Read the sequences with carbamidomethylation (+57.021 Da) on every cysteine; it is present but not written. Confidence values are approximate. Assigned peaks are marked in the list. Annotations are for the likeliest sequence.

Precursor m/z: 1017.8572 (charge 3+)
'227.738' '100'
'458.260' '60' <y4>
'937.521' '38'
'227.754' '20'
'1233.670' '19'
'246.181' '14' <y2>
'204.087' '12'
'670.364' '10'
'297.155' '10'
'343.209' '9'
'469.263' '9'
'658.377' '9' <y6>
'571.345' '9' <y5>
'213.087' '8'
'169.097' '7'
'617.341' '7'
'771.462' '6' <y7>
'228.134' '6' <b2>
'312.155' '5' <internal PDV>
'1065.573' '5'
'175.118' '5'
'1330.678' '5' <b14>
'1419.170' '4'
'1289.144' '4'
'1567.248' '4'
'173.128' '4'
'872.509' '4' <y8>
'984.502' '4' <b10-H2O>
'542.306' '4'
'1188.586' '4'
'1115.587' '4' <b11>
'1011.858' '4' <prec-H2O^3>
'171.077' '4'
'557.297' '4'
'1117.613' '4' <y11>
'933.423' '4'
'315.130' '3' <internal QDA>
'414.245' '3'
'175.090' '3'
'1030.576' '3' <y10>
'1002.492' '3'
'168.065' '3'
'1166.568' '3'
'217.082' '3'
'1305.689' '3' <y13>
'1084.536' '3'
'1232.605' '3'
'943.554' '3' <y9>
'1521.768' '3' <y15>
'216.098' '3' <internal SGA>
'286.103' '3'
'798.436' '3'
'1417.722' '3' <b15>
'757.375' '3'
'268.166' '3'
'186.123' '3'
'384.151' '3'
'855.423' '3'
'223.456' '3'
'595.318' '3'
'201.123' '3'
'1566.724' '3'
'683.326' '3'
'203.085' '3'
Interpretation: VQDASLTSSILSGASLTDSTSSATLSIPDVK
Confidence: 99%
Formula: C128H219N33O52; Calculated monoisotopic mass: 3050.5507 Da; Bonds covered: 15 of 30

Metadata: enzyme=trypsin. Acquired with HCD fragmentation.